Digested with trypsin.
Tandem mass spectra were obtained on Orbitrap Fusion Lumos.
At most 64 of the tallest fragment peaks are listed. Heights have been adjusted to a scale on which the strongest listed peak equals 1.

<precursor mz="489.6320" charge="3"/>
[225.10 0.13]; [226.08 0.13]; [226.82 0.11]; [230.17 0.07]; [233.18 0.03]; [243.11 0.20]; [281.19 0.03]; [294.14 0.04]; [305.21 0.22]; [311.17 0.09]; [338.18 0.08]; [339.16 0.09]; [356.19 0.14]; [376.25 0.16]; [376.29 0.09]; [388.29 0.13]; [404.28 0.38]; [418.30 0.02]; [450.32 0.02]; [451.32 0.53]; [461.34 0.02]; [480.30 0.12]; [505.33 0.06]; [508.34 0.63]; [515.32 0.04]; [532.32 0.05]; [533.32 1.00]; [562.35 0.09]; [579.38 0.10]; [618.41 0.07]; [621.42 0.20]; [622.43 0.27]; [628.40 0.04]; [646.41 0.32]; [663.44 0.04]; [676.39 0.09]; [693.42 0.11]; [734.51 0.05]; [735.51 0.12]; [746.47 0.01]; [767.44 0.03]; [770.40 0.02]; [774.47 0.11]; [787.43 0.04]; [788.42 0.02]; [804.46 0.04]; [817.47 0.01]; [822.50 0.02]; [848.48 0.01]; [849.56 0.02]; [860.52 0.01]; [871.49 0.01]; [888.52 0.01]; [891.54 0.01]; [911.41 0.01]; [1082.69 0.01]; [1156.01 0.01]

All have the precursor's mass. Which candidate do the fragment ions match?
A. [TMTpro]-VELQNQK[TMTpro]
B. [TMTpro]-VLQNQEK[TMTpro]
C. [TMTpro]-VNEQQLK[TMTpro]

A = [TMTpro]-VELQNQK[TMTpro].

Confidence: near certain, 99%
What each peak is:
b2	533.32
y1	451.32
b1	404.28
b3	646.41
cleaved tag	305.21
internal-QN	243.11
internal-LQN	356.19
b4	774.47
y3	693.42
y2	579.38
y3-NH3	676.39
y2-NH3	562.35
a1	376.29
a3	618.41
a2	505.33
b3-H2O	628.40
b2-H2O	515.32
a4	746.47
b5	888.52
a5	860.52